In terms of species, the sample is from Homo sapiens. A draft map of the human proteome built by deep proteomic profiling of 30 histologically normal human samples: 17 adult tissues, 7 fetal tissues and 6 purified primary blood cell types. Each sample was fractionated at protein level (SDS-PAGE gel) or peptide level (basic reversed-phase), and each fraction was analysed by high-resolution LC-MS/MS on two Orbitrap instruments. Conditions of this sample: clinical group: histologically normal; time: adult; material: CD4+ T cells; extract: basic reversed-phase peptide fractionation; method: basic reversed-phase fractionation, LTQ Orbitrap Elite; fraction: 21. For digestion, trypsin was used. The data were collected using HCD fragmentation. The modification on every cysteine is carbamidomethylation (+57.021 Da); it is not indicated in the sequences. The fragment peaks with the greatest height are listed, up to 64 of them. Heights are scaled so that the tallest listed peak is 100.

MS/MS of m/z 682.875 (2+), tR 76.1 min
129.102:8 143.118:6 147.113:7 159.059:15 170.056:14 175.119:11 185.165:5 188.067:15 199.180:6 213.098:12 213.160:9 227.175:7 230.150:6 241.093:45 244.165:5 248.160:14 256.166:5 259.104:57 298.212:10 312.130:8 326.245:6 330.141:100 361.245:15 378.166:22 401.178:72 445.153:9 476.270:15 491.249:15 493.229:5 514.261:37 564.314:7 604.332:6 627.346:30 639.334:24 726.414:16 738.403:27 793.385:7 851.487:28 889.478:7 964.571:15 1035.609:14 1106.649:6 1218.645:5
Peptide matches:
1. [Carbamyl]-GSAAAIIVYDITK (confidence 99%)
Formula: C61H101N15O20
Calculated mass: 1363.7347 Da
Bonds covered: 11 of 12
Source protein: Ras-related protein Rab-22A (RAB22A, Q9UL26)
Location: 77-89
Annotation: y1-H2O+ 129.102, y1+ 147.113, b2-H2O+ 170.056, internal IV-CO 185.165, b2+ 188.067, internal II-CO 199.180, internal IV 213.160, internal II 227.175, y2-H2O+ 230.150, b3-H2O+ 241.093, y2+ 248.160, internal AAI 256.166, b3+ 259.104, internal AII 298.212, b4-H2O+ 312.130, internal IIV 326.245, b4+ 330.141, y3+ 361.245, internal VYD 378.166, b5+ 401.178, y4+ 476.270, internal IVYD 491.249, internal YDIT 493.229, b6+ 514.261, b7+ 627.346, y5+ 639.334, b8+ 726.414, y6+ 738.403, y7+ 851.487, b9+ 889.478, y8+ 964.571, y9+ 1035.609, y10+ 1106.649, b12+ 1218.645